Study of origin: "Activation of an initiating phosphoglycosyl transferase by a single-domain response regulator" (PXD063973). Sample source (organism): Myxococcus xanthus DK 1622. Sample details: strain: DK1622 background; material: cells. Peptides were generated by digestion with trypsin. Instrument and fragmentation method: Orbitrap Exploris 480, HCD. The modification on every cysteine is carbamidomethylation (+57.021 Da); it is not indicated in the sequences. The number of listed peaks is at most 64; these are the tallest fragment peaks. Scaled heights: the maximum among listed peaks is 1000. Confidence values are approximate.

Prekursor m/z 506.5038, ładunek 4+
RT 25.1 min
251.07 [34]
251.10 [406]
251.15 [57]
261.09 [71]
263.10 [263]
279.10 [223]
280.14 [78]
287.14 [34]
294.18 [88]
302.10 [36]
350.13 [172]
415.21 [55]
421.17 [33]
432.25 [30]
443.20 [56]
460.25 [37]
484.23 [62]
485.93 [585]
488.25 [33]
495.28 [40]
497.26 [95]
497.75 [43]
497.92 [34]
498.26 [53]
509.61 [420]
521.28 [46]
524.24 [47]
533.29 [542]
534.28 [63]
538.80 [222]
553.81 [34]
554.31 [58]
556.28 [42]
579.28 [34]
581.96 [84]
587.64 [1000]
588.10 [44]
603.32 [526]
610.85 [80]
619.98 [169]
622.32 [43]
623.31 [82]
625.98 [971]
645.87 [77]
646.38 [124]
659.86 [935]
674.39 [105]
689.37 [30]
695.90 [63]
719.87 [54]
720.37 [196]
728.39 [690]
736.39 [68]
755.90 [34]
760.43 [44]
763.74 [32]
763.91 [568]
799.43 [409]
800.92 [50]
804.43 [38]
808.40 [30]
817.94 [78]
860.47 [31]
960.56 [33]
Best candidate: FDYAAHLESLRPVYGER
Match probability: 99%
PTMs: none | Molecular formula: C92H135N25O27 | Error: -4.9 ppm | Intensity explained: 78% | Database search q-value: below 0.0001 | Protein: Aminotransferase, class I and II family protein (MXAN_0212, Q1DFS9) | Protein's organism: Myxococcus xanthus | Neutral mass: 2021.986 Da | Residues the ladder does not order: L10-R11, P12-V13, Y14-R17
What each peak is: 587.64 = y15^3 | 625.98 = y16^3 | 659.86 = y11^2 | 728.39 = y12^2 | 485.93 = y12^3 | 763.91 = y13^2 | 533.29 = y14^3 | 603.32 = y10^2 | 509.61 = y13^3 | 799.43 = y14^2 | 251.10 = int DY-CO | 263.10 = b2 | 279.10 = int DY | 538.80 = y9^2 | 720.37 = y6 | 350.13 = int DYA | 280.14 = int AAH | 251.15 = int HL | 443.20 = int YAAH | 719.87 = y12-NH3^2 | 524.24 = y4 | 495.28 = y8^2